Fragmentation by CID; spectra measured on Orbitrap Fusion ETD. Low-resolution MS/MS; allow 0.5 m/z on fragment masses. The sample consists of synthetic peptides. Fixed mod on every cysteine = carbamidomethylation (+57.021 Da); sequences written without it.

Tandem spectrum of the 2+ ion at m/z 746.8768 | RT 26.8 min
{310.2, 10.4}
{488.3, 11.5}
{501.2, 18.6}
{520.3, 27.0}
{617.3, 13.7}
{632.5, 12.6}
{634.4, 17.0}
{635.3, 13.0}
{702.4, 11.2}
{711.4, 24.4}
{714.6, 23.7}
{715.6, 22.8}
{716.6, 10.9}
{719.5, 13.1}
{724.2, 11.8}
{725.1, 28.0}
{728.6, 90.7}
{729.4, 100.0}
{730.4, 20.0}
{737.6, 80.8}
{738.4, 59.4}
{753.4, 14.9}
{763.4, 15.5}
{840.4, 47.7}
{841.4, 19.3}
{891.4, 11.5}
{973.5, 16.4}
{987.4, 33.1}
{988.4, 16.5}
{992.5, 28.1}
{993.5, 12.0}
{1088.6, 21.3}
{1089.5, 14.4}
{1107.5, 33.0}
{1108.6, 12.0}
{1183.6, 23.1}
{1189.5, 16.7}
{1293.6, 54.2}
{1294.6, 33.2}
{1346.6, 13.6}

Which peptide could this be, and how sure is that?
AKWDTQENPIYK, 0.99

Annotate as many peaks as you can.
737.6 precursor-H2O++; 1293.6 y10; 1294.6 y10 iso1; 1107.5 y9; 992.5 y8; 520.3 y4; 711.4 y11++; 1183.6 b10; 730.4 b6; 501.2 b4; 634.4 y5; 973.5 b8; 763.4 y6; 617.3 y5-NH3; 1346.6 b11; 1108.6 y9 iso1; 993.5 y8 iso1; 891.4 y7; 702.4 a6 or y11-H2O++; 310.2 y2